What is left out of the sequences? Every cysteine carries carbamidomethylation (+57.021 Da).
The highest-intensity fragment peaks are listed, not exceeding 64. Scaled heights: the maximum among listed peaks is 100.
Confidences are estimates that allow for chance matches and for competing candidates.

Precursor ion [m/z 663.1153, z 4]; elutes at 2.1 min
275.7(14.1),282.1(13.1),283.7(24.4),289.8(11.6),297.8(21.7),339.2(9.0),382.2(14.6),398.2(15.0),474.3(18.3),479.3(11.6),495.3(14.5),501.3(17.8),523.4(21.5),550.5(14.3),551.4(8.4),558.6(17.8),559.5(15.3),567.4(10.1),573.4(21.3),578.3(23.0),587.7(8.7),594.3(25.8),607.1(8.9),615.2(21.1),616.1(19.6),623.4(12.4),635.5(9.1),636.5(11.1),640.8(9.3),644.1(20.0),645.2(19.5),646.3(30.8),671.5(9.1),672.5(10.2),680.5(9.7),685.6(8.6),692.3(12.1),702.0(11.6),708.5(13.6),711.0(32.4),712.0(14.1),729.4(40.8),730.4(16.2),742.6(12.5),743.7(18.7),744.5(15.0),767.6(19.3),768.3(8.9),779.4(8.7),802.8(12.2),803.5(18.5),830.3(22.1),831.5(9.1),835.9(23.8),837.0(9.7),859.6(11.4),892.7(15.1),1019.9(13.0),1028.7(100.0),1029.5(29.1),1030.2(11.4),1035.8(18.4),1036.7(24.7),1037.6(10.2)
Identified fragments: y4 = 474.3; y5 = 573.4; y6 = 672.5; y7 = 729.4; y8 = 830.3; y14²⁺ = 711.0; y15²⁺ = 767.6; y16²⁺ = 802.8; y17²⁺ = 859.6; y20²⁺ = 1028.7; b4 = 398.2; b5 = 495.3; b6 = 594.3; b13²⁺ = 644.1; y7 iso1 = 730.4; y8 iso1 = 831.5
Candidate peptides: {"(ac)-LGANPVPLQLAIGAEEGFTGVVDLVK": "80%"}
Precursor neutral mass: 2648.432 Da

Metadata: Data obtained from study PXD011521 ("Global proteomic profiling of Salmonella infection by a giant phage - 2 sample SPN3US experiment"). The digestion used trypsin. Spectrometer: LTQ Orbitrap Velos. Fragments were measured at unit resolution, so match them within 0.5 m/z.